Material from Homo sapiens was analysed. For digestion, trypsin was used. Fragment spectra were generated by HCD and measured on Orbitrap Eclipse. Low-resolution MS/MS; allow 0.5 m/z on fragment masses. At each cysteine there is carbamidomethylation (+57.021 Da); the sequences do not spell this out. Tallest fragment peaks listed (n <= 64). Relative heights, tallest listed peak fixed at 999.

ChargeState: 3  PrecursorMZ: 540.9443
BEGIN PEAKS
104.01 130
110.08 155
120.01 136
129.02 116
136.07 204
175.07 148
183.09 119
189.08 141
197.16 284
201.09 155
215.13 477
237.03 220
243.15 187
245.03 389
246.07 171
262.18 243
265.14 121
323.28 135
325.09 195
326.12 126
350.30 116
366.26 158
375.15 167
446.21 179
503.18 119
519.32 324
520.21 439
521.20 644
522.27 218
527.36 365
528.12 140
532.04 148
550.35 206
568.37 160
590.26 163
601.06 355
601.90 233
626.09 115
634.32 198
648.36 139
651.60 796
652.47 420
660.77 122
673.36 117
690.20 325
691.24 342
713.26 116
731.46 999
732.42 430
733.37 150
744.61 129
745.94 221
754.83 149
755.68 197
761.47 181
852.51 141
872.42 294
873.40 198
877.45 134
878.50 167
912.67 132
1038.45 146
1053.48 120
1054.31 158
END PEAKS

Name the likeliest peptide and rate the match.
ELSTHPPQPLSMQR
Match confidence: confident

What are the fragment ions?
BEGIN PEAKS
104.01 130 imm. M
110.08 155 imm. H
120.01 136 ?
129.02 116 ?
136.07 204 ?
175.07 148 y1
183.09 119 ?
189.08 141 ?
197.16 284 ?
201.09 155 ?
215.13 477 a2
237.03 220 ?
243.15 187 b2
245.03 389 ?
246.07 171 ?
262.18 243 ?
265.14 121 ?
323.28 135 ?
325.09 195 ?
326.12 126 ?
350.30 116 ?
366.26 158 y6(2+)
375.15 167 ?
446.21 179 b8(2+)
503.18 119 y4-H2O
519.32 324 ?
520.21 439 ?
521.20 644 y4
522.27 218 y4 13C
527.36 365 y9(2+)
528.12 140 ?
532.04 148 ?
550.35 206 ?
568.37 160 b5
590.26 163 ?
601.06 355 ?
601.90 233 ?
626.09 115 ?
634.32 198 y5
648.36 139 ?
651.60 796 ?
652.47 420 ?
660.77 122 ?
673.36 117 ?
690.20 325 y12(2+)
691.24 342 ?
713.26 116 ?
731.46 999 y6
732.42 430 y6 13C
733.37 150 ?
744.61 129 ?
745.94 221 ?
754.83 149 ?
755.68 197 ?
761.47 181 ?
852.51 141 ?
872.42 294 b8-H2O
873.40 198 b8-H2O 13C
877.45 134 ?
878.50 167 ?
912.67 132 ?
1038.45 146 ?
1053.48 120 y9
1054.31 158 ?
END PEAKS

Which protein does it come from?
RNA polymerase II-associated protein 1 (RPAP1, Q9BWH6), residues 708 to 721.